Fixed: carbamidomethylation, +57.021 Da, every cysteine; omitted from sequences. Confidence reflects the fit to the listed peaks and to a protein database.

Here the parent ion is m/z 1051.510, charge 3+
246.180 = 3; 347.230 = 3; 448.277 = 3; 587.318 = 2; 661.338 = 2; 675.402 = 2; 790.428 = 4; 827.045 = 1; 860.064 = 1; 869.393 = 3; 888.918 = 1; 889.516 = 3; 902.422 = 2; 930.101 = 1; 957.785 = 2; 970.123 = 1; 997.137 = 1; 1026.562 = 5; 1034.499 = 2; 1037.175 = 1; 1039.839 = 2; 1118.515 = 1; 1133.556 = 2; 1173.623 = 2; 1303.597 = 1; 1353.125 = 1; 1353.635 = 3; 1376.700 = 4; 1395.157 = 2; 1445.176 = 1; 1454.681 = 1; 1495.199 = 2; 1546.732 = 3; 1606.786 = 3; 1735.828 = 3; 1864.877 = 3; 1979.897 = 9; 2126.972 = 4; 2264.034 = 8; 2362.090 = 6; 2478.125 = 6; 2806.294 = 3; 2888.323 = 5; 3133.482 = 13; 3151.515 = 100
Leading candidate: GKW(+3.99)ERPFEVKDTEEEDFHVDQVTTVK
Posterior probability: 80%
Neutral mass: 3151.508 Da
Identified fragments: 246.180 y2, 347.230 y3, 448.277 y4, 675.402 y6, 790.428 y7, 1026.562 y9, 1173.623 y10, 587.318 y10^2, 1546.732 y13, 888.918 y15^2, 661.338 b5, 1034.499 b8, 1133.556 b9, 1376.700 b11, 1606.786 b13, 1735.828 b14, 1864.877 b15, 1979.897 b16, 2126.972 b17, 2264.034 b18, 2478.125 b20, 1303.597 b21^2, 1353.125 b22^2, 2806.294 b23, 1395.157 b23-NH3^2, 1445.176 b24-H2O^2, 1495.199 b25-NH3^2, 1353.635 b22^2 iso1

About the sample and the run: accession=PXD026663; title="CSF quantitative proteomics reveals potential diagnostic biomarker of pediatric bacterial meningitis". organism=Homo sapiens. Experimental condition: material: cerebrospinal fluid. Digestion enzyme: trypsin. Spectra from Q Exactive. Peaks come from MaxQuant's processed lists, in which most multiply charged fragments are given as 1+.